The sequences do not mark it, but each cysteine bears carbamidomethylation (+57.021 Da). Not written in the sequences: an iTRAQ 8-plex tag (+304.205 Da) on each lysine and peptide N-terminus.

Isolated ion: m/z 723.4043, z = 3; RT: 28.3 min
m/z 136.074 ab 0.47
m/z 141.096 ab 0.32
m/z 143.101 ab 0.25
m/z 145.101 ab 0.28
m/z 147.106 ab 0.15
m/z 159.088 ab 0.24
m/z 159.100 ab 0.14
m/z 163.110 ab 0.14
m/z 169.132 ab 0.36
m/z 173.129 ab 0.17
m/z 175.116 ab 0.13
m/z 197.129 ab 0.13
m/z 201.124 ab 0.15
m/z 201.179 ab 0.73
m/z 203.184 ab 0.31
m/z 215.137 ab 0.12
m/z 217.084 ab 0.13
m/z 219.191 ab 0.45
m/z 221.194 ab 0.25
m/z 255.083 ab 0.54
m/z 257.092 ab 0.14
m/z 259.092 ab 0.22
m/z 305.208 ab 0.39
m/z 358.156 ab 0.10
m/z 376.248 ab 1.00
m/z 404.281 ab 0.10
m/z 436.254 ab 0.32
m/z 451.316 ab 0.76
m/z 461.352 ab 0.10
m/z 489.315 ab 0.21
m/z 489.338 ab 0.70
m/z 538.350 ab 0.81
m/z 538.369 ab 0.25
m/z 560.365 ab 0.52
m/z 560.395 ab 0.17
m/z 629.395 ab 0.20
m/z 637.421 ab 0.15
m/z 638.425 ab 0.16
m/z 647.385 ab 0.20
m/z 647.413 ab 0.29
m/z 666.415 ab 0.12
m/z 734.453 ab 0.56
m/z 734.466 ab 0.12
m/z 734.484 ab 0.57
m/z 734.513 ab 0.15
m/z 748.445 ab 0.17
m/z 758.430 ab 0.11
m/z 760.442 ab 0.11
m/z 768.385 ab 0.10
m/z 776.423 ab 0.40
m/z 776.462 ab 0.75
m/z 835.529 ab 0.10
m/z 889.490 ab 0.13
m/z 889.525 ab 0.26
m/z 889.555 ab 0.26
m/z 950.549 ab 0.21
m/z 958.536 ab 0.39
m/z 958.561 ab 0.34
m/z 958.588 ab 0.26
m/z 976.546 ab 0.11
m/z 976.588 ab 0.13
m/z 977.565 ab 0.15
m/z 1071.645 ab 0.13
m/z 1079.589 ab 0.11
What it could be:
#1 AIASELSLEDTPVSK | 99%
Backbone bonds with an ion: 13 of 14; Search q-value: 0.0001; Residues whose order the peaks leave open: E5-L6
Assignments: 376.248 -> b1 | 538.350 -> y2 | 451.316 -> y1 | 489.338 -> b2 | 560.365 -> b3 | 958.561 -> b7-H2O | 647.413 -> b4 | 889.525 -> b6 | 950.549 -> y6 | 629.395 -> b4-H2O | 637.421 -> y3 | 1071.645 -> b8-H2O | 734.466 -> y4 | 1079.589 -> y7 | 976.546 -> b7 | 758.430 -> b5-H2O | 835.529 -> y5

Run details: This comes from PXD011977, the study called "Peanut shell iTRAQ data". The sample was taken from Arachis hypogaea. Sample details: run type: fraction series; material: shell; extract: high-pH reversed-phase peptide fraction; itraq channels: mixed treatment conditions. Cleavage enzyme: trypsin. Measurements were performed with TripleTOF 5600 as the instrument.